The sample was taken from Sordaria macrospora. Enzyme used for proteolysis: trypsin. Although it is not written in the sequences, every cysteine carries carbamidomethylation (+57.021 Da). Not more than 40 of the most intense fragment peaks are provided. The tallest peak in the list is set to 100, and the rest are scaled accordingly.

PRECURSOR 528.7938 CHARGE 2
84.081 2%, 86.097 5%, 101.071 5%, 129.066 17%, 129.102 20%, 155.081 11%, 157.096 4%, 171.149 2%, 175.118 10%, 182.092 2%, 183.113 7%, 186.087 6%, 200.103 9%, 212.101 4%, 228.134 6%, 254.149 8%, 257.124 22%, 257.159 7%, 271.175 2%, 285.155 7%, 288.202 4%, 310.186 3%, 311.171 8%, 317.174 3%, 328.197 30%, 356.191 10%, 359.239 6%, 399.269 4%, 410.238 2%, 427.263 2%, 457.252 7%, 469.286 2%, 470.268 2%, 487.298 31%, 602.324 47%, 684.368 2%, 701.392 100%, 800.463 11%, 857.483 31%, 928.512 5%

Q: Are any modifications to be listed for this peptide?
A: No reportable modification.

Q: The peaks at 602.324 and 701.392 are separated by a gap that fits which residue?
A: Taking the difference yields 99.068, in agreement with valine (V), residue mass 99.068.

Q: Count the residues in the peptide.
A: Length: 11 residues.

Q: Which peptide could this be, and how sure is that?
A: AGAGVVDQALR
Estimated confidence: 99%

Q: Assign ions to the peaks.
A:
y6 701.392
y5 602.324
y8 857.483
y4 487.298
a5 328.197
b4 257.124
int. GV-CO 129.102
b2 129.066
y7 800.463
b5 356.191
y1 175.118
b3 200.103
int. GAGV 285.155
int. GAG 186.087
int. AGV 228.134
y3 359.239
L/I immonium 86.097
a2 101.071
y9 928.512
int. GV 157.096
y2 288.202
y4-NH3 470.268
b3-H2O 182.092
y2-NH3 271.175
y6-NH3 684.368
y4-H2O 469.286

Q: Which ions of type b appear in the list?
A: b2, b3, b4 and b5.

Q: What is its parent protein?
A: Tetratricopeptide SHNi-TPR domain-containing protein (SMACR_07816, A0A8S8ZRA2), residues 331 to 341.

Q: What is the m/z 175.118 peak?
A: That's y1 at m/z 175.118, in other words the last residue (R), charge 1+.